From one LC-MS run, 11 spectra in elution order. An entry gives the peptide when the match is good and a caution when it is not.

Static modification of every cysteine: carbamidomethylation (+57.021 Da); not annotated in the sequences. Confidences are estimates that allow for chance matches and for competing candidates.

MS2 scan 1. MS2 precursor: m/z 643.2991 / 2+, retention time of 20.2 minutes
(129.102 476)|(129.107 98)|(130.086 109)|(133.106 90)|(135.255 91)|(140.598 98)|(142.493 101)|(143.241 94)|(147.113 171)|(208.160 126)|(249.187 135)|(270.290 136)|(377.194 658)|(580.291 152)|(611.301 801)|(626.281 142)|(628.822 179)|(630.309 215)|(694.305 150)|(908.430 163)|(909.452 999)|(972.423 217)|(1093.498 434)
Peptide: KGQFMSPESM(+15.99)K, 0.80 or KGQFM(+15.99)SPESMK, 0.10
Annotation for the first candidate: 611.301 is p-CH4SO++, 129.102 is y1-H2O, 1093.498 is y10-CH4SO, 972.423 is y8, 630.309 is y6-CH4SO, 147.113 is y1, 694.305 is y6, 130.086 is y1-NH3

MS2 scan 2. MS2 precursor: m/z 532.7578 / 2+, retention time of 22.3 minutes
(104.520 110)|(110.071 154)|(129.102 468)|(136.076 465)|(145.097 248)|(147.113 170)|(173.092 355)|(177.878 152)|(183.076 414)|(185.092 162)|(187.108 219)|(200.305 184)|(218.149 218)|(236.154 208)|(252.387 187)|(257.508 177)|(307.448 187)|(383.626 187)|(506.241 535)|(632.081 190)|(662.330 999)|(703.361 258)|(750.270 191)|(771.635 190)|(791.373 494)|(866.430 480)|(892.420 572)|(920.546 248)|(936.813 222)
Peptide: TATEGVAEMR, 0.90
Bond coverage: 4 of 9
Annotation: 662.330 is y6, 892.420 is y8, 506.241 is y4, 791.373 is y7, 173.092 is b2, 145.097 is a2

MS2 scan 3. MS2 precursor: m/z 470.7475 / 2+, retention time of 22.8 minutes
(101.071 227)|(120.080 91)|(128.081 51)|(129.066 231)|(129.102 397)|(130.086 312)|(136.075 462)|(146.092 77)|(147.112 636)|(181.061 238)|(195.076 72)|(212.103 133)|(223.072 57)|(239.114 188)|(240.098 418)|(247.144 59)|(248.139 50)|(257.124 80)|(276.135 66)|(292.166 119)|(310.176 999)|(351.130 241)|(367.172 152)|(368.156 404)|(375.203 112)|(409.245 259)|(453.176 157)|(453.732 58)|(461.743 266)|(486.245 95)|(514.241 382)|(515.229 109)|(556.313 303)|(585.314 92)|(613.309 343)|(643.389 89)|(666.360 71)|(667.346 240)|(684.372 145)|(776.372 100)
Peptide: QQQFVYK, 0.99
Bond coverage: 5 of 6
Annotation: 310.176 is y2, 147.112 is y1, 136.075 is imm Y, 240.098 is b2-NH3, 368.156 is b3-NH3, 129.102 is y1-H2O, 514.241 is b4-H2O, 613.309 is b5-H2O, 130.086 is y1-NH3, 556.313 is y4, 461.743 is p-H2O++, 409.245 is y3, 667.346 is y5-NH3, 101.071 is a1, 239.114 is b2-H2O, 367.172 is b3-H2O, 684.372 is y5, 292.166 is y2-H2O, 375.203 is int QFV, 515.229 is b4-NH3, 776.372 is b6-H2O, 120.080 is imm F, 257.124 is b2, 276.135 is int QF, 247.144 is int FV, 248.139 is int QF-CO

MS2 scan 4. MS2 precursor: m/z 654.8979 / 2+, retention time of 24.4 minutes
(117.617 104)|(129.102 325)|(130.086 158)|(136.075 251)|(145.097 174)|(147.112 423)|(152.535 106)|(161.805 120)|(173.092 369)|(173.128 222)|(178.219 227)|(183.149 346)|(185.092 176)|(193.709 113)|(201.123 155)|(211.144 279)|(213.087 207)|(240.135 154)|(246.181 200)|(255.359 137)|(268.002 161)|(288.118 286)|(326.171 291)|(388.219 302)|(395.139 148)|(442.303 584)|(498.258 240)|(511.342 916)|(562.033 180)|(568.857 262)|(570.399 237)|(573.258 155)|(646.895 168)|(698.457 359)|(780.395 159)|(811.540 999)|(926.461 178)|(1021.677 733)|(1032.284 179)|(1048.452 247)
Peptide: TADPIIQKPVVK, 0.99
Bond coverage: 8 of 11
Annotation: 811.540 is y7, 511.342 is y9++, 1021.677 is y9, 442.303 is y4, 147.112 is y1, 173.092 is b2, 698.457 is y6, 183.149 is int PI-CO, 129.102 is y1-H2O, 326.171 is int DPI, 288.118 is b3, 211.144 is int PI, 568.857 is y10++, 498.258 is b5, 570.399 is y5, 213.087 is int DP, 246.181 is y2, 185.092 is int DP-CO, 145.097 is a2, 130.086 is y1-NH3

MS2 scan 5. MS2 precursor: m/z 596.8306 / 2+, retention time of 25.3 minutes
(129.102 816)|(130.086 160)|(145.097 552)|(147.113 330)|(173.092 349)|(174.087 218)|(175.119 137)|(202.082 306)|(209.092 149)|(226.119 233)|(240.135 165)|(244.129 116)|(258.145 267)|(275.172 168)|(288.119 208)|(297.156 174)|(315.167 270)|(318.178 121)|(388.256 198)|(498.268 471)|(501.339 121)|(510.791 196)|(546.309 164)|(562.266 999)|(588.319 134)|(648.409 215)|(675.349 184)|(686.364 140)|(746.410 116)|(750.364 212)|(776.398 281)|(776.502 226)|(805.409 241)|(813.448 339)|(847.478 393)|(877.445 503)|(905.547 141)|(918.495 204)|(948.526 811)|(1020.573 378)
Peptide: TADEKFLLQK, 0.99
Bond coverage: 9 of 9
Annotation: 129.102 is y1-H2O, 145.097 is a2, 1020.573 is y8, 173.092 is b2, 147.113 is y1, 258.145 is y2-NH3, 805.409 is b7, 776.502 is y6, 648.409 is y5, 288.119 is b3, 918.495 is b8, 388.256 is y3, 510.791 is y8++, 275.172 is y2, 546.309 is y9++, 130.086 is y1-NH3, 905.547 is y7, 588.319 is p-NH3++, 501.339 is y4
Likely also present: NSLTTLPM(+15.99)GGGK (2+), giving 202.082 is b2, 315.167 is b3, 318.178 is y4, 562.266 is y6, 675.349 is y7, 776.398 is y8, 877.445 is y9

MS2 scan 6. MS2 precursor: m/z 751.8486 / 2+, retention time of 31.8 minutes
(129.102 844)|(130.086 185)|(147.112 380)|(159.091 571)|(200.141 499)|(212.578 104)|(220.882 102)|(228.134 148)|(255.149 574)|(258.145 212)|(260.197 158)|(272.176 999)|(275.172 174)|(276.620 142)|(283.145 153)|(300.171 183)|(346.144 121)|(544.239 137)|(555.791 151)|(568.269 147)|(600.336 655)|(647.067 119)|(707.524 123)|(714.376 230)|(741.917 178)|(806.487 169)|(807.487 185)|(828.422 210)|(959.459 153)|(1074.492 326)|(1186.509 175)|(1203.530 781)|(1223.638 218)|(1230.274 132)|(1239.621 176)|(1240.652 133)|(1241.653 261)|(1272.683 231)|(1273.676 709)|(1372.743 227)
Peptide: WLEDMNNPEVQK, 0.99
Bond coverage: 8 of 11
Annotation: 272.176 is a2, 129.102 is y1-H2O, 1203.530 is y10, 600.336 is y5, 159.091 is imm W, 200.141 is int VQ-CO, 147.112 is y1, 1074.492 is y9, 714.376 is y6, 258.145 is y2-NH3, 828.422 is y7, 130.086 is y1-NH3, 300.171 is b2, 1186.509 is y10-NH3, 275.172 is y2, 959.459 is y8, 228.134 is int VQ, 544.239 is b4

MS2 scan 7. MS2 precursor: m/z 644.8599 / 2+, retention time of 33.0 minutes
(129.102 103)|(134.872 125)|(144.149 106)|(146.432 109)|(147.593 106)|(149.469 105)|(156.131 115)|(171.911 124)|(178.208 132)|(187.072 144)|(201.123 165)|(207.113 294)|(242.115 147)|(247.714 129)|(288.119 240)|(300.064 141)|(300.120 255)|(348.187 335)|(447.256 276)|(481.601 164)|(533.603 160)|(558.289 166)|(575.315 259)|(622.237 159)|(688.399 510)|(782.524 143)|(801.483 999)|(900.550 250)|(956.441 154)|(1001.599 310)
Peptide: ADTTVLLQVNSK, 0.99
Bond coverage: 8 of 11
Annotation: 801.483 is y7, 688.399 is y6, 348.187 is y3, 1001.599 is y9, 447.256 is y4, 575.315 is y5, 900.550 is y8, 288.119 is b3, 558.289 is y5-NH3, 201.123 is int TV, 187.072 is b2, 129.102 is y1-H2O

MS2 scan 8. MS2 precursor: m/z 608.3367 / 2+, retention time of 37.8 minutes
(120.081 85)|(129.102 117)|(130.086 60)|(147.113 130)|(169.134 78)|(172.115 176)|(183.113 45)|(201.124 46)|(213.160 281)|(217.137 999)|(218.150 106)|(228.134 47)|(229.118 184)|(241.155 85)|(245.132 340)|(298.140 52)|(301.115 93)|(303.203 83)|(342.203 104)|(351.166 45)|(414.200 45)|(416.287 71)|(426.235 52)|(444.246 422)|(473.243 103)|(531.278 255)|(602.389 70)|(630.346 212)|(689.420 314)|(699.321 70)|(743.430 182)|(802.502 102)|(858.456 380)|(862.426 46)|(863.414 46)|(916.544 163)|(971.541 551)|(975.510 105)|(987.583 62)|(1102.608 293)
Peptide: MILDIVSPEAK, 0.99
Bond coverage: 8 of 10
Annotation: 217.137 is a2, 971.541 is y9, 444.246 is y4, 858.456 is y8, 245.132 is b2, 213.160 is int IV, 531.278 is y5, 630.346 is y6, 229.118 is int LD, 743.430 is y7, 147.113 is y1, 129.102 is y1-H2O, 218.150 is y2, 342.203 is int ILD, 473.243 is b4, 130.086 is y1-NH3, 426.235 is y4-H2O, 298.140 is int PEA, 201.124 is y2-NH3

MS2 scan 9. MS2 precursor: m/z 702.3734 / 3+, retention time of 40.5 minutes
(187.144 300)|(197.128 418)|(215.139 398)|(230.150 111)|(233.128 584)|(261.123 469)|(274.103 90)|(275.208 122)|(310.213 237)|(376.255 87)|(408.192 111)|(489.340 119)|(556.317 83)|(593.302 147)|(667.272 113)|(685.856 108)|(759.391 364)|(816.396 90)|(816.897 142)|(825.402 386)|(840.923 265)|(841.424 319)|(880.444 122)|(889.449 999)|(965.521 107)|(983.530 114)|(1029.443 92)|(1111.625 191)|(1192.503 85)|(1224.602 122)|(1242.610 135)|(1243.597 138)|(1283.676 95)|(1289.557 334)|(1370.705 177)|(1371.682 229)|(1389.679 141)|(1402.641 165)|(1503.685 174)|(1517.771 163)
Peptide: ITIPYFSGDGFRFDITKK, 0.99
Bond coverage: 10 of 17
Annotation: 889.449 is y15++, 233.128 is int PY-CO, 261.123 is int PY, 197.128 is b2-H2O, 215.139 is b2, 759.391 is y13++, 841.424 is y14++ 13C, 187.144 is a2, 840.923 is y14++, 310.213 is b3-H2O, 1111.625 is y9, 1370.705 is y12, 1517.771 is y13, 593.302 is y15+++, 880.444 is y15-H2O++, 275.208 is y2, 489.340 is y4, 667.272 is int PYFSGD, 408.192 is int PYF, 230.150 is int TK, 685.856 is y12++, 1283.676 is y11, 376.255 is y3, 556.317 is y9++

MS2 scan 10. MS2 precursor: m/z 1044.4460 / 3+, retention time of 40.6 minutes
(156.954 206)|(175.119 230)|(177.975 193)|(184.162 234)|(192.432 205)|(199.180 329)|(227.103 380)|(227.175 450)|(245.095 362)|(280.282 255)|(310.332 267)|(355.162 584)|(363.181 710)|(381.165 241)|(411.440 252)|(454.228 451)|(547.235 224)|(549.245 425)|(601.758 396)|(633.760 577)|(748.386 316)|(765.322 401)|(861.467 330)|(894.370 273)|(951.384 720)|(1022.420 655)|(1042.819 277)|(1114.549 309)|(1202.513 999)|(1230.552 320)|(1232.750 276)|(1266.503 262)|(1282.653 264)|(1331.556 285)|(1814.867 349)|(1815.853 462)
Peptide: GSPEQVIDGWHYFGYEPM(+15.99)AGETDADMGR, 0.90
Bond coverage: 8 of 27
Annotation: 1202.513 is y12-CH4SO, 951.384 is y9, 363.181 is y3, 1022.420 is y10, 355.162 is int PEQ, 633.760 is y12++, 454.228 is int PEQV, 549.245 is y5, 765.322 is y7, 601.758 is y12-CH4SO++, 1331.556 is y13-CH4SO, 894.370 is y8, 1266.503 is y12, 381.165 is int GWH, 175.119 is y1

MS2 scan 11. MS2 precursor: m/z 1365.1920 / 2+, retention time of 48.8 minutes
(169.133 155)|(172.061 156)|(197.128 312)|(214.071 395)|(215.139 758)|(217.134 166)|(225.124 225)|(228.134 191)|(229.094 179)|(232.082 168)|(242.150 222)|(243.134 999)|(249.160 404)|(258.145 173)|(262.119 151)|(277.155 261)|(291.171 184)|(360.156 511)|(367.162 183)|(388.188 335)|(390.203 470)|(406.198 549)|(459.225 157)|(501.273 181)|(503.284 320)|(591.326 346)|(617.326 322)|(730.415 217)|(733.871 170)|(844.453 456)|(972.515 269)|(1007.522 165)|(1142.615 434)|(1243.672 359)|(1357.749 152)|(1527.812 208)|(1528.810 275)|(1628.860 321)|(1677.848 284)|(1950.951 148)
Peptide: ELYIFNSSFTGNLTGLQNLNNLEK, 0.90
Bond coverage: 11 of 23
Annotation: 243.134 is b2, 215.139 is a2, 406.198 is b3, 844.453 is y7, 1142.615 is y10, 249.160 is int LY-CO, 1243.672 is y11, 388.188 is b3-H2O, 617.326 is y5, 1628.860 is y15, 503.284 is y4, 1528.810 is y14 13C, 972.515 is y8, 277.155 is int LY, 225.124 is b2-H2O, 242.150 is int LQ, 730.415 is y6, 1527.812 is y14, 228.134 is int NL, 501.273 is b4-H2O, 229.094 is int NN, 258.145 is y2-H2O, 262.119 is int FN

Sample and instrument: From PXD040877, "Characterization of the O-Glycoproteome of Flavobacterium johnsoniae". Taxon: Flavobacterium johnsoniae UW101. Sample details: strain: UW101; extract: SDS-PAGE gel bands, trypsin digest. Digestion of the proteins employed trypsin. The experiment used Orbitrap Fusion Lumos as its mass spectrometer.